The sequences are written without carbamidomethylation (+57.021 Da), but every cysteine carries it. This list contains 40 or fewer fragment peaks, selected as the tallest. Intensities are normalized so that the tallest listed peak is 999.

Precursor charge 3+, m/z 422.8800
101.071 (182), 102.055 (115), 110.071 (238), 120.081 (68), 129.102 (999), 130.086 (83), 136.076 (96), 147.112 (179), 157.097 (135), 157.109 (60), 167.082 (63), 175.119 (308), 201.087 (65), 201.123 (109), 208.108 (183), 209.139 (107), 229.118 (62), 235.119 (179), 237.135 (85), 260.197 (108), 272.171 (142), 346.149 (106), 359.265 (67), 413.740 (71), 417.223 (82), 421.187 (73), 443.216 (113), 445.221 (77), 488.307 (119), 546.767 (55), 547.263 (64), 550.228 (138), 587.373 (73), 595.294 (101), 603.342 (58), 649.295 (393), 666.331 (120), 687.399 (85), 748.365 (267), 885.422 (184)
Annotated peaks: y_1 = 175.119, y_3 = 421.187, y_4 = 550.228, y_5 = 649.295, y_6 = 748.365, y_7 = 885.422, y_7(2+) = 443.216, b_2 = 157.097, y_1-H2O = 157.109, y_9-NH3(2+) = 547.263, a_2 = 129.102, internal VE-CO = 201.123, internal HV-CO = 209.139, internal VE = 229.118, internal PH = 235.119, internal HV = 237.135, immonium Q = 101.071, immonium E = 102.055, immonium H = 110.071
Leading candidate: GVQPHVVEMDR, probability 0.99
Mods: none
Chemical formula: C53H87N17O17S
Theoretical neutral mass: 1265.6187 Da
Precursor mass error: -0.4 ppm
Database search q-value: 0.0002
Measured neutral mass: 1265.618 Da
Residues the ladder does not order: G1-V2, Q3-P4, M9-D10

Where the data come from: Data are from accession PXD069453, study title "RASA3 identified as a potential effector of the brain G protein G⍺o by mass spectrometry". In terms of species, the sample is from Mus musculus. Experimental condition: material: whole brain lysate immunoprecipitate; treatment: anti-Gαo IP, GTPγS; dose: 100 µM nucleotide; extract: gel plug in-gel tryptic digest. The proteins underwent trypsin digestion. The measurements used Q Exactive Plus as the mass spectrometer and HCD for fragmentation.